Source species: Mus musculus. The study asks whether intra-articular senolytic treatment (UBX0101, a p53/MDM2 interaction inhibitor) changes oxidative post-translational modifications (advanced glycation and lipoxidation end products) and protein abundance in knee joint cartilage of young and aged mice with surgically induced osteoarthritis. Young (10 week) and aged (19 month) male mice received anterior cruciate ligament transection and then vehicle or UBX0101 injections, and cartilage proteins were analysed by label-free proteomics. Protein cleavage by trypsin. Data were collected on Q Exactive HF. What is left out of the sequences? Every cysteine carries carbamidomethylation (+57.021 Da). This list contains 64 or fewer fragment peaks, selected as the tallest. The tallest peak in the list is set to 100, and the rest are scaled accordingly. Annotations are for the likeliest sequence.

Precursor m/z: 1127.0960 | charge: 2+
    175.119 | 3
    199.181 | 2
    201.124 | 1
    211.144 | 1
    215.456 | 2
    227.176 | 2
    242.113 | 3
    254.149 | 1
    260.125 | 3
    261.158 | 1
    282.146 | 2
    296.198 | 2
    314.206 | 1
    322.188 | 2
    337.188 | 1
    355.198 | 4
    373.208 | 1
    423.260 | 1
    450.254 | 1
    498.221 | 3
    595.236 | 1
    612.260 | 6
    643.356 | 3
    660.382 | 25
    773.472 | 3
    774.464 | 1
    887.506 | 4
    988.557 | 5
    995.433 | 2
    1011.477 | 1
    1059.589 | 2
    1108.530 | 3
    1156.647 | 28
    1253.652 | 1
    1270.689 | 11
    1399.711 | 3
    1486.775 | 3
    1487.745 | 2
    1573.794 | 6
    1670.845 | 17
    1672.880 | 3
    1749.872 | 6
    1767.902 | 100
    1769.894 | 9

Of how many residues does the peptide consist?
Peptide length = 21 residues.

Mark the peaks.
175.119 is y1 | 322.188 is y2 | 660.382 is y5 | 773.472 is y6 | 887.506 is y7 | 988.557 is y8 | 1059.589 is y9 | 1156.647 is y10 | 1270.689 is y11 | 1399.711 is y12 | 1486.775 is y13 | 1573.794 is y14 | 1670.845 is y15 | 1767.902 is y16 | 227.176 is b2 | 314.206 is b3 | 643.356 is y5-NH3 | 1253.652 is y11-NH3 | 1749.872 is y16-H2O | 296.198 is b3-H2O | 199.181 is a2 | 201.124 is internal-LS | 211.144 is internal-IP | 242.113 is internal-SAT-H2O | 260.125 is internal-SAT | 282.146 is internal-PPS | 373.208 is internal-LSAT | 498.221 is internal-PPSSQ[+0.9840] | 612.260 is internal-PPSSQ[+0.9840]N

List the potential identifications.
LLSATPPSSQ[+0.9840]NPATNIPLQFR
Match confidence: high, 98%
Also possible: none in contention

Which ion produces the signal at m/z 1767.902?
That's y16 at m/z 1767.902, in other words the last 16 residues (PPSSQNPATNIPLQFR), charge 1+.

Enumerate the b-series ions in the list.
b2 and b3.

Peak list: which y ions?
y1, y2, y5, y6, y7, y8, y9, y10, y11, y12, y13, y14, y15 and y16.

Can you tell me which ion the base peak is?
Peak at m/z 1767.902, assigned y16: the last 16 residues (PPSSQNPATNIPLQFR), charge 1+.